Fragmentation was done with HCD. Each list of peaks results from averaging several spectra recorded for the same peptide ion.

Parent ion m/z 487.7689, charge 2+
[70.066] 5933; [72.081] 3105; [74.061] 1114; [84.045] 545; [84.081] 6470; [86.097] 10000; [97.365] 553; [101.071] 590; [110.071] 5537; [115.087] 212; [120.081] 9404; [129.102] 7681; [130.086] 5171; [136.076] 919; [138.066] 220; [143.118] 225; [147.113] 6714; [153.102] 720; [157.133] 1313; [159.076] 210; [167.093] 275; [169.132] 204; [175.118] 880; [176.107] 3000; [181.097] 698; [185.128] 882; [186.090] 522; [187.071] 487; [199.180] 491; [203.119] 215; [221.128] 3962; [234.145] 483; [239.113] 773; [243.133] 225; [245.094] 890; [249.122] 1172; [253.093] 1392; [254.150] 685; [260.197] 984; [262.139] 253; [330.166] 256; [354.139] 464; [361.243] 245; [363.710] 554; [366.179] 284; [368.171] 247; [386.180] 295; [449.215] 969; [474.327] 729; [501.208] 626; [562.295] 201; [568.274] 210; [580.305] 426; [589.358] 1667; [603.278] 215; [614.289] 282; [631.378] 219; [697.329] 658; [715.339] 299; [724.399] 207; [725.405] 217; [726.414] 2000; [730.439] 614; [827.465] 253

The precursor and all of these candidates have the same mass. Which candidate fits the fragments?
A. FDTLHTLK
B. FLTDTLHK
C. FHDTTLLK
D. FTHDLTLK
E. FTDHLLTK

Best fit: D
Tally of matched b and y ions: 6 for A, 2 for B, 6 for C, 13 for D and 9 for E.

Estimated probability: 0.99
Peak labels: {"74.061": "Imm-T", "84.081": "Imm-K-NH3", "86.097": "Imm-L/I", "110.071": "Imm-H", "120.081": "Imm-F", "129.102": "y1-H2O", "130.086": "y1-NH3", "147.113": "y1", "221.128": "a2", "239.113": "TH internal", "249.122": "b2", "253.093": "HD internal", "260.197": "y2", "330.166": "DLT internal", "354.139": "THD internal", "361.243": "y3", "363.710": "y6++", "366.179": "HDL internal", "368.171": "b3-H2O", "386.180": "b3", "474.327": "y4", "501.208": "b4", "589.358": "y5", "614.289": "b5", "697.329": "b6-H2O", "715.339": "b6", "726.414": "y6", "827.465": "y7"}